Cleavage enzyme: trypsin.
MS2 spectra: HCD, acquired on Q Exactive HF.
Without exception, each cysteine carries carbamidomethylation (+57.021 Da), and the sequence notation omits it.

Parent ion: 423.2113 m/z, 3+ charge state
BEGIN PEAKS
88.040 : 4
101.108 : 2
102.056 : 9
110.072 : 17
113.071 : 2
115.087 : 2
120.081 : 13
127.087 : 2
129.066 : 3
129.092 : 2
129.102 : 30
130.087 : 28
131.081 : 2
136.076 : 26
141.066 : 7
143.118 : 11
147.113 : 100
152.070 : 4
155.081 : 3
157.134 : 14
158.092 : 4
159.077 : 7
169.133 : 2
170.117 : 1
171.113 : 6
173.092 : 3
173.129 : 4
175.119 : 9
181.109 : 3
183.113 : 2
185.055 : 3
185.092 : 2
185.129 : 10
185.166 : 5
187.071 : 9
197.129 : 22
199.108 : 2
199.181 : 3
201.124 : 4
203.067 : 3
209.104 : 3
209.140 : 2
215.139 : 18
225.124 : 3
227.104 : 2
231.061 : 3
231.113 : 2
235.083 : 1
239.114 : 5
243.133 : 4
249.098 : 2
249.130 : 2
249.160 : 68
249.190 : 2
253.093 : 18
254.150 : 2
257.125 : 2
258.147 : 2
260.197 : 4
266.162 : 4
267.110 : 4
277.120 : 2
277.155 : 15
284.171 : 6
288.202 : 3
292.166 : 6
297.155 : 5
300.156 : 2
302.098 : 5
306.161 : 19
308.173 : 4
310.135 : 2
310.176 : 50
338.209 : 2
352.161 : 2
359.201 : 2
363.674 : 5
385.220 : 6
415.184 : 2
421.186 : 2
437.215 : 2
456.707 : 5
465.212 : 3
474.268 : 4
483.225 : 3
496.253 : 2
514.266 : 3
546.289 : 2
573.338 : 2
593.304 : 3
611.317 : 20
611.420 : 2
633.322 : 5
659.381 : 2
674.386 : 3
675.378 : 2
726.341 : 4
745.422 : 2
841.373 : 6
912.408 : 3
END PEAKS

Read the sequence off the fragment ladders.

The neutral mass calculated from the precursor m/z 423.2113 and charge 3+ is 1266.612 Da.

Beginning at water plus a proton (19.018), read the y ions from the C-terminus:
y1 147.113: +128.095 = K
y2 284.171: +137.058 = H
y3 385.220: +101.049 = T
y4 514.266: +129.046 = E
y5 611.317: +97.051 = P
y6 726.341: +115.024 = D
y7 841.373: +115.032 = D
y8 912.408: +71.035 = A
Between the last y ion and the whole peptide (MH+): 355.21 = residues not identified by this step

What the steps support is [355.21]ADDPETHK; they leave the rest open.

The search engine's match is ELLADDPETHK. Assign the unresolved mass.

355.21 Da is ELL, whose residues add up to 355.211.
Total: 1266.609 Da calculated, 1266.612 Da from the precursor.

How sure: 0.99
Marked peaks: 147.113 -> y1+; 284.171 -> y2+; 385.220 -> y3+; 514.266 -> y4+; 611.317 -> y5+; 306.161 -> y5++; 726.341 -> y6+; 363.674 -> y6++; 841.373 -> y7+; 421.186 -> y7++; 912.408 -> y8+; 456.707 -> y8++; 243.133 -> b2+; 129.102 -> y1-H2O+; 130.087 -> y1-NH3+; 266.162 -> y2-H2O+; 496.253 -> y4-H2O+; 593.304 -> y5-H2O+; 297.155 -> y5-H2O++; 225.124 -> b2-H2O+; 338.209 -> b3-H2O+; 102.056 -> a1+; 215.139 -> a2+; 300.156 -> internal LAD; 302.098 -> internal ADD; 415.184 -> internal LADD; 465.212 -> internal PETH; 88.040 -> immonium D; 101.108 -> immonium K; 110.072 -> immonium H